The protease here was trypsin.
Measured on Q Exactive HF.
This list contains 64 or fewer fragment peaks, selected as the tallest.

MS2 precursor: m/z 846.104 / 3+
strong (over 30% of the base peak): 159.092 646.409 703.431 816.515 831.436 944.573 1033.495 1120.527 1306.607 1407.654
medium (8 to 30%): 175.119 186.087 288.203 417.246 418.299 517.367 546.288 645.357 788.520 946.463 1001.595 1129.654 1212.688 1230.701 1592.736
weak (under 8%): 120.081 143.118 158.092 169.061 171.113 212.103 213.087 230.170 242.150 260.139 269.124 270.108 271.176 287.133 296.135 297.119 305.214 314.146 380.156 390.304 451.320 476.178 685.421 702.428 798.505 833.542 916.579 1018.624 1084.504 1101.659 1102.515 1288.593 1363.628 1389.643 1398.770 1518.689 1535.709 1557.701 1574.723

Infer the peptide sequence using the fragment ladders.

With m/z 846.104 and charge 3+, the precursor has a neutral mass of 2535.290 Da.

Start at 19.018 (water plus a proton) and follow the y series from the C-terminus:
y1 175.119: +156.101 = R
y2 288.203: +113.084 = L/I
y3 417.246: +129.043 = E
y4 546.288: +129.042 = E
y5 645.357: +99.069 = V
y6 831.436: +186.079 = W
y7 946.463: +115.027 = D
y8 1033.495: +87.032 = S
y9 1120.527: +87.032 = S
y10 1306.607: +186.080 = W
y11 1407.654: +101.047 = T
y12 1535.709: +128.055 = Q
y13 1592.736: +57.027 = G
Subtracting the last y ion from MH+: 943.56 = residues not identified by this step

The b series is read from the N-terminus and starts from a proton (1.007):
b1 418.299: +417.292 = L/I with the terminal +304.21
b2 517.367: +99.068 = V
b3 646.409: +129.042 = E
b4 703.431: +57.022 = G
b5 816.515: +113.084 = L/I
b6 944.573: +128.058 = Q
b7 1001.595: +57.022 = G
b8 1129.654: +128.059 = Q
b9 1230.701: +101.047 = T

The matched sequence, [TMTpro]-LVEGLQGQTWSSDWVEELR, has a theoretical mass of 2535.293 Da. The steps do not tell L from I, so the letters chosen there are not shown by the ladders.

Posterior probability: 99%
Marked peaks:
m/z 143.118: internal-GL-CO
m/z 158.092: y1-NH3
m/z 159.092: imm W
m/z 171.113: internal-GL
m/z 175.119: y1
m/z 186.087: internal-QG
m/z 242.150: internal-LQ
m/z 269.124: internal-GQT-H2O
m/z 271.176: y2-NH3
m/z 287.133: internal-GQT
m/z 288.203: y2
m/z 305.214: whole tag
m/z 314.146: internal-QGQ
m/z 390.304: a1
m/z 417.246: y3
m/z 418.299: b1
m/z 476.178: internal-WSSD
m/z 517.367: b2
m/z 546.288: y4
m/z 645.357: y5
m/z 646.409: b3
m/z 685.421: b4-H2O
m/z 703.431: b4
m/z 788.520: a5
m/z 798.505: b5-H2O
m/z 816.515: b5
m/z 831.436: y6
m/z 916.579: a6
m/z 944.573: b6
m/z 946.463: y7
m/z 1001.595: b7
m/z 1033.495: y8
m/z 1101.659: a8
m/z 1102.515: y9-H2O
m/z 1120.527: y9
m/z 1129.654: b8
m/z 1212.688: b9-H2O
m/z 1230.701: b9
m/z 1288.593: y10-H2O
m/z 1306.607: y10
m/z 1389.643: y11-H2O
m/z 1398.770: b10-H2O
m/z 1407.654: y11
m/z 1518.689: y12-NH3
m/z 1535.709: y12
m/z 1574.723: y13-H2O
m/z 1592.736: y13